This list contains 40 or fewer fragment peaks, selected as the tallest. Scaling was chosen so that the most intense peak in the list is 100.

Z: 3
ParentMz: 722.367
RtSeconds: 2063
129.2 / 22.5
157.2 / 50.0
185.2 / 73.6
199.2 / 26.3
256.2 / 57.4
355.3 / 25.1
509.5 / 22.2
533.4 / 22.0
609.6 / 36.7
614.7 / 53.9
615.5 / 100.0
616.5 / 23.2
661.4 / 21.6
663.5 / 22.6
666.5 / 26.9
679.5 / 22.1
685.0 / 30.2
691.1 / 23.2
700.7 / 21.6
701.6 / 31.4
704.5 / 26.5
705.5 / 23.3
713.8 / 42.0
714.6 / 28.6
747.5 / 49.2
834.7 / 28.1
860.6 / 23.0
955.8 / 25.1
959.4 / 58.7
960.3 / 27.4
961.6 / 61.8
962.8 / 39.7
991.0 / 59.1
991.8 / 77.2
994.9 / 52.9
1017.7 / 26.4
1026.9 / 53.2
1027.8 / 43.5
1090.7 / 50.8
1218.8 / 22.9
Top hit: IAALEHSM(ox)M(ox)TSTLTLKEEK
Confidence: 90%
Competing matches: none found
Monoisotopic mass: 2164.0756 Da
Intensity explained: 44%
Cleavages seen: 8 of 18
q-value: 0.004
Taxon: Toxoplasma gondii
Measured neutral mass: 2164.079 Da
Order not fixed by the main ion series: L4-E5, H6-S11, T14-L15, K16-K19
Annotated peaks: 129.2 = y1-H2O+; 157.2 = a2+; 185.2 = b2+; 256.2 = b3+; 533.4 = y4+; 661.4 = y17+++; 685.0 = y18+++; 704.5 = b7-H2O+; 747.5 = y6+; 834.7 = y14++; 860.6 = y7+; 955.8 = y16++; 961.6 = y8+; 962.8 = y8+ iso1; 991.0 = y17++; 1017.7 = y18-H2O++; 1026.9 = y18++

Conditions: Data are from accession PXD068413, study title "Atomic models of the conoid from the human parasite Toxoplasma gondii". The sample is from Toxoplasma gondii. The peptides result from digestion with trypsin. MS used: Orbitrap Eclipse. Fragment masses are of low resolution, good to about 0.5 m/z.